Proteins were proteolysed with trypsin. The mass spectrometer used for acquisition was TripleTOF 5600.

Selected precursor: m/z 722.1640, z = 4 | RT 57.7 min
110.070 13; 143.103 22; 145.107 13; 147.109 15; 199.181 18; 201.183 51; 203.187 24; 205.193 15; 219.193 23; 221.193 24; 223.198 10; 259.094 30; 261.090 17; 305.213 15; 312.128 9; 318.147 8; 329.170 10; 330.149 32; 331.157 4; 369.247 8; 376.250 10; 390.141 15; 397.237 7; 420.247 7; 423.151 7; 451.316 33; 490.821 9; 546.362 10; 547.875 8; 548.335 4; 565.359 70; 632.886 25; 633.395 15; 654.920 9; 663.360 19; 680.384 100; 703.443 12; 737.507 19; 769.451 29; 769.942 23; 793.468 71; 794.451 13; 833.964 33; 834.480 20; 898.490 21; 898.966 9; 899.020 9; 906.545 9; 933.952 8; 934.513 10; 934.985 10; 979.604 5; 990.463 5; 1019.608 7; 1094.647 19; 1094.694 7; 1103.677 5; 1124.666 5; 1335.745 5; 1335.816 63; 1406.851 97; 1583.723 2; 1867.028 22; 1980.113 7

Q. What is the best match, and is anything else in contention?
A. [iTRAQ8plex]-K[iTRAQ8plex]IEDLGAAMEEALILDNK[iTRAQ8plex], confident

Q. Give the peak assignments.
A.
* 261.09 = int(ME)
* 305.21 = cleaved tag
* 397.24 = y4++
* 451.32 = y1
* 548.34 = y2-NH3
* 565.36 = y2
* 632.89 = b6++
* 663.36 = y3-NH3
* 680.38 = y3
* 737.51 = b1
* 769.45 = b9++
* 793.47 = y4
* 833.96 = b10++
* 898.49 = b11++
* 906.55 = y5
* 1094.65 = b4
* 1335.82 = b7
* 1406.85 = b8
* 1867.03 = b12
* 1980.11 = b13

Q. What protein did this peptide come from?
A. Spectrin alpha chain, non-erythrocytic 1 (SPTAN1, Q13813), residues 2264 to 2281.